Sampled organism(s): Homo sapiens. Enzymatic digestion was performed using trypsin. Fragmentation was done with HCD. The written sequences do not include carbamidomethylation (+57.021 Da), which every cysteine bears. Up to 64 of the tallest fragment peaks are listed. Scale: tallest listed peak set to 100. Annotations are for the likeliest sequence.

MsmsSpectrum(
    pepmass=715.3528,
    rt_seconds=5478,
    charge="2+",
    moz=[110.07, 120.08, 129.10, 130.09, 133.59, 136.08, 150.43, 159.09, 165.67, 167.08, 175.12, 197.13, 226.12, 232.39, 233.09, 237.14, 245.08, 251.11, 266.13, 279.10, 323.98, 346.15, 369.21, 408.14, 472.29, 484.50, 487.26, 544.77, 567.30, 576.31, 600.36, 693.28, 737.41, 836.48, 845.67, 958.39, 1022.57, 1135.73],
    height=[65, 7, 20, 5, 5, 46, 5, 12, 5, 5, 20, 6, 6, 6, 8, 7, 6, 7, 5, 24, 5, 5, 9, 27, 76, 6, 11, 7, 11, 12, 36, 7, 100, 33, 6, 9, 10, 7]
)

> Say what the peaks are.
y1 at 175.12; y4 at 472.29; y6 at 737.41; y6(2+) at 369.21; y7 at 836.48; y8 at 1022.57; y9(2+) at 576.31; b2 at 279.10; b3 at 408.14; y9-H2O(2+) at 567.30; a2 at 251.11; internal-PV at 197.13; internal-QP at 226.12; internal-VH at 237.14; internal-DE at 245.08; internal-HQ at 266.13; immonium H at 110.07; immonium Y at 136.08; immonium W at 159.09

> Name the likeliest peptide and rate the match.
- YDEWVHQPVTR, probability 99%

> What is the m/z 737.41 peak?
For m/z 737.41, the assignment is y6: the last 6 residues (HQPVTR), charge 1+.